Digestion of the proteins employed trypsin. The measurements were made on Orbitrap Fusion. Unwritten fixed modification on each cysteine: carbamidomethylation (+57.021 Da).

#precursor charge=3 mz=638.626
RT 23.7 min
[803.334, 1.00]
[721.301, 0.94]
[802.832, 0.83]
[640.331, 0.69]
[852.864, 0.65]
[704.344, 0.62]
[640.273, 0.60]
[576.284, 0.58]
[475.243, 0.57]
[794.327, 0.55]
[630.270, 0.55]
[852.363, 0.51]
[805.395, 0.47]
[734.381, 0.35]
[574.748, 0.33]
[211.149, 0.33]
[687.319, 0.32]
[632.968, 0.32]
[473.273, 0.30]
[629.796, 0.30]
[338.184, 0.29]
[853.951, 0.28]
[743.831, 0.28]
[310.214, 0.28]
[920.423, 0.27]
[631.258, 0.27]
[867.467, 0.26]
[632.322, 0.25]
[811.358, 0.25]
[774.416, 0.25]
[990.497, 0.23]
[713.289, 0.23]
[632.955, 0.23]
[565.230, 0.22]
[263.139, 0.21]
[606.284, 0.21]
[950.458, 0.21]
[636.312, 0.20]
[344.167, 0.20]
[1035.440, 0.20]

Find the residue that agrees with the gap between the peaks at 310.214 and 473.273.
The observed gap, 163.059, agrees with the residue mass of tyrosine (Y), 163.063.

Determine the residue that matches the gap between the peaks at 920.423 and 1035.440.
Measured gap 115.017 versus residue mass 115.027: a match to aspartate (D).

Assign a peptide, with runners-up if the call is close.
PLVYYDQDDTQTHYR
How sure: very high, 99%

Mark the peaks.
* 338.184 = y2
* 475.243 = y3
* 576.284 = y4
* 704.344 = y5
* 805.395 = y6
* 920.423 = y7
* 1035.440 = y8
* 721.301 = y11(2+)
* 802.832 = y12(2+)
* 852.363 = y13(2+)
* 310.214 = b3
* 473.273 = b4
* 687.319 = y5-NH3
* 344.167 = y5-NH3(2+)
* 631.258 = y10-NH3(2+)
* 794.327 = y12-NH3(2+)
* 632.955 = parent-NH3(3+)
* 263.139 = VY internal
* 803.334 = y12(2+) M+1
* 852.864 = y13(2+) M+1

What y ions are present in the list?
y2, y3, y4, y5, y6, y7, y8, y11, y12 and y13.

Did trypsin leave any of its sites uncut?
No site was missed.

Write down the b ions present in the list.
b3 and b4.